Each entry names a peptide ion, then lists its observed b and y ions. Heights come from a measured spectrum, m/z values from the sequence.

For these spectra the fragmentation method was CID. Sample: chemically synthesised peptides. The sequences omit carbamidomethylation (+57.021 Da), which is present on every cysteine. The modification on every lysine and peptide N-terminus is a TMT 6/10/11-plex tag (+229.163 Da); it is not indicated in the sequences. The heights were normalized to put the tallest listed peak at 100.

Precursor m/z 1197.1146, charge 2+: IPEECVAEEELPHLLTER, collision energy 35
343.25(12) = b1
405.21(4) = y3
518.29(10) = y4
569.35(9) = b3
618.83(2) = y10^2
631.38(8) = y5
683.35(2) = y11^2
698.39(15) = b4
718.87(2) = y12^2
768.44(9) = y6
848.42(7) = y14^2
858.42(12) = b5
865.49(100) = y7
881.93(3) = b13^2
912.94(3) = y15^2
938.47(6) = b14^2
957.49(16) = b6
977.46(2) = y16^2
978.57(47) = y8
995.01(7) = b15^2
1025.99(72) = y17^2
1028.53(16) = b7
1045.54(4) = b16^2
1107.62(35) = y9
1110.06(9) = b17^2
1157.57(36) = b8
1236.66(40) = y10
1286.61(21) = b9
1365.70(23) = y11
1415.66(43) = b10
1436.74(42) = y12
1528.74(52) = b11
1535.81(13) = y13
1625.79(3) = b12
1695.84(22) = y14
1762.85(7) = b13
1824.88(14) = y15
1875.94(5) = b14
1953.92(2) = y16
1989.02(5) = b15

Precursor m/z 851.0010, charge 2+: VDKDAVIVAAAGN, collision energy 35
403.19(2) = y5
444.27(5) = b2
502.26(1) = y6
543.83(15) = b6^2
600.37(25) = b7^2
615.35(1) = y7
649.91(47) = b8^2
685.43(78) = b9^2
686.89(8) = y12^2
714.41(1) = y8
720.94(100) = b10^2
756.46(66) = b11^2
785.45(68) = y9
801.52(3) = b3
916.55(8) = b4
987.59(2) = b5
1086.66(5) = b6
1199.74(7) = b7
1257.74(2) = y11
1298.81(6) = b8
1369.85(2) = b9

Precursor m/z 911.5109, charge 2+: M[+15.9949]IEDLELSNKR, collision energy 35
377.21(5) = b1
423.77(2) = y5^2
488.29(1) = y6^2
490.29(2) = b2
532.38(4) = y2
544.83(10) = y7^2
602.35(9) = y8^2
619.33(7) = b3
646.42(4) = y3
666.87(3) = y9^2
723.41(18) = y10^2
733.45(17) = y4
734.36(48) = b4
824.46(7) = b10^2
846.54(28) = y5
847.44(27) = b5
975.58(5) = y6
976.49(20) = b6
1088.66(100) = y7
1089.57(19) = b7
1176.60(1) = b8
1203.69(18) = y8
1290.64(5) = b9
1332.73(8) = y9
1445.82(10) = y10
1647.90(9) = b10

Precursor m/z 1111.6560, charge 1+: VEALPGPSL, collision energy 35
329.24(2) = b1
458.28(26) = b2
470.26(9) = y5
529.32(42) = b3
583.34(3) = y6
642.40(100) = b4
739.46(3) = b5
796.48(8) = b6
893.53(2) = b7
980.56(9) = b8

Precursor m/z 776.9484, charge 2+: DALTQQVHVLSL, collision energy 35
332.22(2) = y3
345.20(3) = b1
416.23(1) = b2
529.32(4) = b3
561.81(100) = b8^2
568.35(10) = y5
569.33(3) = y10^2
611.34(65) = b9^2
630.37(2) = b4
667.89(94) = b10^2
711.40(37) = b11^2
758.42(10) = b5
886.48(11) = b6
985.55(37) = b7
1024.58(2) = y9
1122.61(3) = b8
1208.70(2) = y11

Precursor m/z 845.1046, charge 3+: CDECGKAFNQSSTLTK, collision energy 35
376.28(25) = y1
390.20(12) = b1
433.26(4) = y6^2
477.32(34) = y2
505.23(60) = b2
590.41(34) = y3
604.79(27) = b6^2
634.27(18) = b3
640.31(40) = b7^2
691.46(27) = y4
713.85(48) = b8^2
770.87(73) = b9^2
778.49(40) = y5
794.30(12) = b4
834.90(25) = b10^2
851.32(3) = b5
865.52(41) = y6
870.51(26) = y12^2
878.41(33) = b11^2
921.93(22) = b12^2
950.52(44) = y13^2
972.45(26) = b13^2
993.58(21) = y7
1015.04(100) = y14^2
1029.00(30) = b14^2
1072.56(34) = y15^2
1079.52(18) = b15^2
1107.62(27) = y8
1208.58(7) = b6
1254.69(16) = y9
1279.62(5) = b7
1325.73(12) = y10
1426.69(4) = b8
1540.73(3) = b9
1668.79(1) = b10

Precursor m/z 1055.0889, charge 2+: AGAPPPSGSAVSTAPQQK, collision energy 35
301.21(1) = b1
358.23(4) = b2
376.28(7) = y1
429.27(22) = b3
504.33(4) = y2
526.32(5) = b4
579.84(1) = y9^2
720.42(2) = b6
729.45(43) = y4
743.91(2) = y13^2
792.43(22) = y14^2
800.48(12) = y5
807.46(4) = b7
840.96(100) = y15^2
864.48(5) = b8
876.48(1) = y16^2
901.53(8) = y6
904.99(2) = y17^2
951.51(6) = b9
988.56(20) = y7
1022.55(9) = b10
1087.63(5) = y8
1121.62(10) = b11
1158.67(3) = y9
1208.65(4) = b12
1245.70(4) = y10
1302.72(4) = y11
1309.69(5) = b13
1380.73(17) = b14
1389.75(1) = y12
1486.81(12) = y13
1583.86(8) = y14
1680.91(33) = y15
1733.90(2) = b17
1751.95(3) = y16
1808.97(2) = y17

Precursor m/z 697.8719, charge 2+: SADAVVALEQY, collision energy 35
310.14(24) = y2
388.24(1) = b2
439.18(26) = y3
503.27(3) = b3
552.27(23) = y4
574.30(5) = b4
623.30(41) = y5
673.37(45) = b5
722.37(27) = y6
772.44(77) = b6
821.44(3) = y7
843.48(63) = b7
956.56(100) = b8
1085.60(70) = b9

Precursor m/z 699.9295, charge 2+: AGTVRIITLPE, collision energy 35
245.11(71) = y2
301.21(14) = b1
358.20(36) = y3
414.27(12) = b6^2
459.24(22) = y4
470.79(16) = y8^2
521.32(46) = y9^2
549.83(2) = y10^2
558.34(13) = b4
572.33(2) = y5
577.88(100) = b9^2
626.40(53) = b10^2
685.41(6) = y6
714.45(4) = b5
827.53(5) = b6
841.51(6) = y7
940.58(22) = y8
1041.63(27) = y9
1098.65(24) = y10
1154.75(77) = b9

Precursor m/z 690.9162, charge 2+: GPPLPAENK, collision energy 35
287.19(19) = b1
376.28(7) = y1
384.24(5) = b2
394.23(5) = y5^2
450.77(2) = y6^2
481.30(1) = b3
490.32(30) = y2
499.30(2) = y7^2
547.82(93) = y8^2
594.38(60) = b4
619.36(7) = y3
762.47(4) = b6
787.45(100) = y5
891.51(23) = b7
900.54(6) = y6
997.59(17) = y7
1005.56(8) = b8
1094.64(39) = y8